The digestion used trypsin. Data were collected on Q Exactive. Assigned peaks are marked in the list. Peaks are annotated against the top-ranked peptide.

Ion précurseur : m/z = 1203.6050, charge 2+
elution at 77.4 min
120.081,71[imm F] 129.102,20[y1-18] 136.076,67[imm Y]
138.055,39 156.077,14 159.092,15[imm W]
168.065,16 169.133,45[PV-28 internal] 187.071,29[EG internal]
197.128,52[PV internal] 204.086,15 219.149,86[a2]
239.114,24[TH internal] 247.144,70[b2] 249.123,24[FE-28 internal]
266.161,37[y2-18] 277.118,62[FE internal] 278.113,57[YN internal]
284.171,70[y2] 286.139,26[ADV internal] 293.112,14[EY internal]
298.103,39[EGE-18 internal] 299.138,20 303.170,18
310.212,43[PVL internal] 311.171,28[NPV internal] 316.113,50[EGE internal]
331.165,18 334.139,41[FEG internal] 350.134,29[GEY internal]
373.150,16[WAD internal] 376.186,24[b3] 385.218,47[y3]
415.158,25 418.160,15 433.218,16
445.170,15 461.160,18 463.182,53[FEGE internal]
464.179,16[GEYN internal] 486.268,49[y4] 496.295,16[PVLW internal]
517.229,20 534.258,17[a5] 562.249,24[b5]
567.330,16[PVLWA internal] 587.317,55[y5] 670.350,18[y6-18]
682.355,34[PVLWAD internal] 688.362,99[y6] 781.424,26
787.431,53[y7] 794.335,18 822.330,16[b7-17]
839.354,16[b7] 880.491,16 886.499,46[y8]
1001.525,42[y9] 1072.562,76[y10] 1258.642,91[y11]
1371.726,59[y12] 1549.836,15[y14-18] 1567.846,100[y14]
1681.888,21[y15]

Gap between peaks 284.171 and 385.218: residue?
The residue mass of threonine (T) is 101.048, which matches the gap of 101.047.

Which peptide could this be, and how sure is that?
VFEGEYNPVLWADVVTTTTHK [0.99]

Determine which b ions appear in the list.
b2, b3, b5 and b7.

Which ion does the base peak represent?
Ion: y14. m/z: 1567.846. Corresponds to the last 14 residues (PVLWADVVTTTTHK), charge 1+.

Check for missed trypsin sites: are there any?
None.